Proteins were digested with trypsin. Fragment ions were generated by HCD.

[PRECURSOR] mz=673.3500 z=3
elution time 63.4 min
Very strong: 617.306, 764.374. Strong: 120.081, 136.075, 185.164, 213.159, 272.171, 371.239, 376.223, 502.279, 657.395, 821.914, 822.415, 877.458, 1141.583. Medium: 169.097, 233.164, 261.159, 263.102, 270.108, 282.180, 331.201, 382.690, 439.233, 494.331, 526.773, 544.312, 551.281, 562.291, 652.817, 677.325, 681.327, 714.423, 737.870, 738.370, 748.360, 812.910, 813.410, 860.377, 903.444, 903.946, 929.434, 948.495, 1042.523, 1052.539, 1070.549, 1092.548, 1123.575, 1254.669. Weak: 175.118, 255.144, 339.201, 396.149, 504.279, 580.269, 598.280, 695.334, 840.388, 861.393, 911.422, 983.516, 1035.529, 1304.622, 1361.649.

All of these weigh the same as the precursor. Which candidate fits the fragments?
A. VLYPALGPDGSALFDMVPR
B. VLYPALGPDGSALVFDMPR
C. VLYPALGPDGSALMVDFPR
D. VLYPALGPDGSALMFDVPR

A, VLYPALGPDGSALFDMVPR. Matching b and y ions: 28 for A, 25 for B, 25 for C and 26 for D.

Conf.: confident, 99%
Fragment annotation: y6 = 764.374; y5 = 617.306; y2 = 272.171; y4 = 502.279; y16 2+ iso1 = 822.415; b2 = 213.159; y7 = 877.458; b12 = 1141.583; y16 2+ = 821.914; imm F = 120.081; b6 = 657.395; y3 = 371.239; imm Y = 136.075; a2 = 185.164; b3 = 376.223; y17 2+ iso1 = 903.946; y6 2+ = 382.690; b12-H2O = 1123.575; y13 2+ = 681.327; b13 = 1254.669; y8 = 948.495; b11-H2O = 1052.539; y17 2+ = 903.444; b7 = 714.423; y12 2+ = 652.817; int FD = 263.102; b11 = 1070.549; b5 = 544.312; y16-H2O 2+ iso1 = 813.410; y7 2+ = 439.233; int PALGPD = 551.281; y10 = 1092.548; int LF-CO = 233.164; int GPD = 270.108; int PAL = 282.180; y16-H2O 2+ = 812.910; y14 2+ iso1 = 738.370; y14 2+ = 737.870; int PA = 169.097; int LF = 261.159; y2-NH3 = 255.144; y12 = 1304.622; y1 = 175.118; y9 = 1035.529; b10 = 983.516; int PALG = 339.201; y13 = 1361.649